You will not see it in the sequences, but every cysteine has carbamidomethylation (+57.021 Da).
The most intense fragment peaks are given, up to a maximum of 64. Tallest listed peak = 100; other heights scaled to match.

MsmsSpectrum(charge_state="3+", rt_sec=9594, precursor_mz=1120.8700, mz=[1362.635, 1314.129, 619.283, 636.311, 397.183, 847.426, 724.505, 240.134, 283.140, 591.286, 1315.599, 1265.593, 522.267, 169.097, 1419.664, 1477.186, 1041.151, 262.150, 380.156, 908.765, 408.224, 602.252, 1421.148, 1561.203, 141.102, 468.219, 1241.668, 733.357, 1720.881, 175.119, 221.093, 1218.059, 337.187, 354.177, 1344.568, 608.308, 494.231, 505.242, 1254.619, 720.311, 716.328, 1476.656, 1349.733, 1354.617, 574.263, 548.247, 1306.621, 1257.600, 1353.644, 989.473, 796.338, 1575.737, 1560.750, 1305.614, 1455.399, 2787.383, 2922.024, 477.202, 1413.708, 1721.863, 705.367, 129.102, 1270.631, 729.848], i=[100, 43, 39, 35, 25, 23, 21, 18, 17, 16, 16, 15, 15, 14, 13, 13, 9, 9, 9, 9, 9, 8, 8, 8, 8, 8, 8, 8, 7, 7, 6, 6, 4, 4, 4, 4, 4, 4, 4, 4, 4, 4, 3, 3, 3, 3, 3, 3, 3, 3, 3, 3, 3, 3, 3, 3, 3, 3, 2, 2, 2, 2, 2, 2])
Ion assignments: 175.119 is y1, 262.150 is y2, 1265.593 is y23^2, 1314.129 is y24^2, 1362.635 is y25^2, 1419.664 is y26^2, 1560.750 is y29^2, 169.097 is b2, 240.134 is b3, 337.187 is b4, 408.224 is b5, 522.267 is b6, 636.311 is b7, 733.357 is b8, 1305.614 is y24-NH3^2, 1353.644 is y25-H2O^2, 505.242 is b6-NH3, 619.283 is b7-NH3, 716.328 is b8-NH3, 141.102 is a2, 705.367 is a8, 283.140 is PAN internal, 354.177 is APAN internal, 397.183 is PANN internal, 591.286 is PANNPP internal
Possible peptides:
1. PAAPANNPPPPSLMSTTQSRPPWMNSGPSESR at M+1	0.90
Formula: C143H223N43O47S2; Share of listed intensity explained: 64%; Backbone bonds with an ion: 10 of 31; Protein: Splicing factor 1 (SF1, Q15637); Position in protein: 346-377; Measured neutral mass: 3359.588 Da (M+1 peak); Residues whose order the peaks leave open: P1-A2, P10-E30

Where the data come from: The biological material was derived from Homo sapiens. The sample: strain: MCF7; material: cell line. Digest: trypsin. The data were collected using HCD fragmentation.